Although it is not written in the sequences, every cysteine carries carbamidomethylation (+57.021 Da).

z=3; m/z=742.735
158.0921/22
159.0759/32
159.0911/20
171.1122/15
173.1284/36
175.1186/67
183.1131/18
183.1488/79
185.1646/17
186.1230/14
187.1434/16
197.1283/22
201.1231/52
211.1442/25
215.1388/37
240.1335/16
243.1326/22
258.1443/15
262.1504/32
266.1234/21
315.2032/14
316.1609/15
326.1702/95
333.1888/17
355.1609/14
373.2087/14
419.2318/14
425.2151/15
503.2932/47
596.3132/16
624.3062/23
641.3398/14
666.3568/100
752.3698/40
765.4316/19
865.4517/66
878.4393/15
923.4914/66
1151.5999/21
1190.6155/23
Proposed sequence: TGSLQHQLPIDIGTVYGISAR
Est. probability: 0.99
Modifications: none; Molecular formula: C98H160N28O31; Monoisotopic mass: 2225.1804 Da; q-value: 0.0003; Measured neutral mass: 2225.183 Da; Residues the ladder does not order: T1-G2, S3-H6, P9-I10, G13-T14, G17-I18, S19-A20
Peaks accounted for: 175.1186 = y1 +R, 333.1888 = y3 +SA, 503.2932 = y5 +GI, 666.3568 = y6 +Y, 765.4316 = y7 +V, 923.4914 = y9 +GT, 1151.5999 = y11 +DI, 159.0759 = b2 +TG, 624.3062 = b6, 752.3698 = b7 +Q, 865.4517 = b8 +L, 1190.6155 = b11 +PID, 158.0921 = y1-NH3, 316.1609 = y3-NH3, 596.3132 = a6, 171.1122 = internal IG, 173.1284 = internal SL-CO, 183.1131 = internal SL-H2O, 183.1488 = internal LP-CO, 201.1231 = internal SL, 211.1442 = internal LP, 240.1335 = internal GSL-H2O, 258.1443 = internal GSL, 266.1234 = internal QH, 326.1702 = internal PID

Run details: The protease used was trypsin. Fragmentation type: HCD.